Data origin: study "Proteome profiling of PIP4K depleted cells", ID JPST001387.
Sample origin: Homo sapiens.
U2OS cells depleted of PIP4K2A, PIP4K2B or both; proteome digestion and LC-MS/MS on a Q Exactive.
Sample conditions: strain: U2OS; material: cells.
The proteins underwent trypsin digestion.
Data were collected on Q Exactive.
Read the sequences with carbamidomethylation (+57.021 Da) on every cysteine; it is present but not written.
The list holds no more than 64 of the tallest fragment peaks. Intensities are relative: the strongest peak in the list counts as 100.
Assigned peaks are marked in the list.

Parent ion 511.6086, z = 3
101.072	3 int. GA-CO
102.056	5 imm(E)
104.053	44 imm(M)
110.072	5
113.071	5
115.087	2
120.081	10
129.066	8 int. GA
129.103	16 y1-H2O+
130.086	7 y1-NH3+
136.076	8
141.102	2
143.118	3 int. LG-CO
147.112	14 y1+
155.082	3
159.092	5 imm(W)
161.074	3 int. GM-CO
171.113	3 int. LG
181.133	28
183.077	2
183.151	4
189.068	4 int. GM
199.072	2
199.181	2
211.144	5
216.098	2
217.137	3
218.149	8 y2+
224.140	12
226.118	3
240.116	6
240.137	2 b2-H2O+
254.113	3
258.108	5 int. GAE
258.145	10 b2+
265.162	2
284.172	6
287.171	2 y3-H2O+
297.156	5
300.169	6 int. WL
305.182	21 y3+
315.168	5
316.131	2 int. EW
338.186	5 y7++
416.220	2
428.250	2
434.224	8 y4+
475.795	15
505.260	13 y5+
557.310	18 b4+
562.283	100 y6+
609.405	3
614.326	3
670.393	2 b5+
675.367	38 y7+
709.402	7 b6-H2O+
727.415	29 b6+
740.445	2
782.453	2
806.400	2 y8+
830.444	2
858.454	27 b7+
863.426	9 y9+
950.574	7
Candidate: KEWLLGMLGAESAK
Reliability: 99%
Other possibilities: none in contention
Mods: none | Elemental formula: C69H113N17O20S | Precursor mass error: -1.9 ppm | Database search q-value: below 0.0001 | Organism: Homo sapiens | Neutral mass: 1531.804 Da | Order not shown by the fragments: K1-E2, W3-L4